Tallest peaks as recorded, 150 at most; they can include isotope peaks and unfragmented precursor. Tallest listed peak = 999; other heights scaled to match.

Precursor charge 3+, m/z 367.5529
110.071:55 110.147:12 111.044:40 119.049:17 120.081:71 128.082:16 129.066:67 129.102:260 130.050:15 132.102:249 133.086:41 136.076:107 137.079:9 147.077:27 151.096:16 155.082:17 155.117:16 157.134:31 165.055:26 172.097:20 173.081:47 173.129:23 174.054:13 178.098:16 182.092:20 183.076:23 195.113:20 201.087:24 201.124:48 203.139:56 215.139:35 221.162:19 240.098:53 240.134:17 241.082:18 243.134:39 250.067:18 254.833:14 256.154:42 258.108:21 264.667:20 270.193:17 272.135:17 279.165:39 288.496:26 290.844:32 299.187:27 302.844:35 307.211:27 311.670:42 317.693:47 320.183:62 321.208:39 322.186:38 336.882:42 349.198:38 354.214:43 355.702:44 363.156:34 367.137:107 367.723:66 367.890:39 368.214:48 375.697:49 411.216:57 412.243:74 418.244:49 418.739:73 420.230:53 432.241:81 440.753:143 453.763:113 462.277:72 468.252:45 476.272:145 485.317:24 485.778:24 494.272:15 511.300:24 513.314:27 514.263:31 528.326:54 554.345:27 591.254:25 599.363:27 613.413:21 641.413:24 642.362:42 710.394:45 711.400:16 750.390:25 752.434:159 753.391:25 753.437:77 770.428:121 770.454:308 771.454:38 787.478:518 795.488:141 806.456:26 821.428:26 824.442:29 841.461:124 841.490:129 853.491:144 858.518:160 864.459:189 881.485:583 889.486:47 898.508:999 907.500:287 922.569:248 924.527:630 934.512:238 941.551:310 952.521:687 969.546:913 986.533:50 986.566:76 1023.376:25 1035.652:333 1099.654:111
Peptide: KKRDLEQAI (very high, 99%)
Elemental formula: C47H85N15O15
Calculated mass: 1099.6350 Da
Mass error: +1.7 ppm
Bonds covered: 6 of 8
Organism: Homo sapiens
Precursor neutral mass: 1099.637 Da
Fragment matches: y1 (132.102), y2 (203.139), b2++ (129.102), b4 (528.326), b4++ (264.667), b5 (641.413), b5++ (321.208), b6 (770.454), b7 (898.508), b8 (969.546), b4-NH3 (511.300), b4-NH3++ (256.154), b7-NH3 (881.485), b7-H2O++ (440.753), b8-NH3 (952.521), b8-H2O++ (476.272), a5 (613.413), a8 (941.551), int. LE-CO (215.139), int. EQ-H2O (240.098), int. LE (243.134), int. EQ (258.108), int. RD (272.135), int. KRDL (513.314), int. RDLE (514.263), b6 isotope (771.454)

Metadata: The sample under study is from Homo sapiens. Sample conditions: material: primary tumor tissue (colon); clinical group: colorectal adenocarcinoma; extract: HLA class I peptides (W6/32 immunoprecipitation). No protease digestion was performed before the peptides were measured. Run on Orbitrap Ascend.